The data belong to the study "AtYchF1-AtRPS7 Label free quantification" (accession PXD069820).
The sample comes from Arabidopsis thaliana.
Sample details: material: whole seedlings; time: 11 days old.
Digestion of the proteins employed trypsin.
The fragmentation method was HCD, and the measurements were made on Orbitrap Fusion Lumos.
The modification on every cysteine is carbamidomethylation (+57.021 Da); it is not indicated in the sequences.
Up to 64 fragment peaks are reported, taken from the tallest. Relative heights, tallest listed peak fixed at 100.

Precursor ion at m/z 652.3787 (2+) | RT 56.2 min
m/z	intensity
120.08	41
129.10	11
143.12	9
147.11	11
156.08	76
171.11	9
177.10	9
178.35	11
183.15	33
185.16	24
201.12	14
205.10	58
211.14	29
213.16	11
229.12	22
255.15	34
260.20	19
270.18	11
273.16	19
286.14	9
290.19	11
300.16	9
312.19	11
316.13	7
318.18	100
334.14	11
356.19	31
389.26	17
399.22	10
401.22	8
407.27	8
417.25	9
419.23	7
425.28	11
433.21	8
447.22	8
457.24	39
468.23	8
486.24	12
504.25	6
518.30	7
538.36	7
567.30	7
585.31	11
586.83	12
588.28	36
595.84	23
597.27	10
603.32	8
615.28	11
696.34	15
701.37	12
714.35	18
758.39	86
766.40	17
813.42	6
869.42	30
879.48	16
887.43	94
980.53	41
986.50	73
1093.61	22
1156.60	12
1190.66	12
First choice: IPLTLIYDDIK - confident, 99%
Mass error: -0.5 ppm
Backbone bonds with an ion: 7 of 10
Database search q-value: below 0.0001
Measured neutral mass: 1302.743 Da
Order not shown by the fragments: I6-D9
Ion assignments:
  129.10 y1-H2O
  147.11 y1
  183.15 a2
  211.14 b2
  260.20 y2
  407.27 b4-H2O
  425.28 b4
  538.36 b5
  586.83 y10-H2O++
  595.84 y10++
  766.40 y6
  879.48 y7
  980.53 y8
  1093.61 y9
  1190.66 y10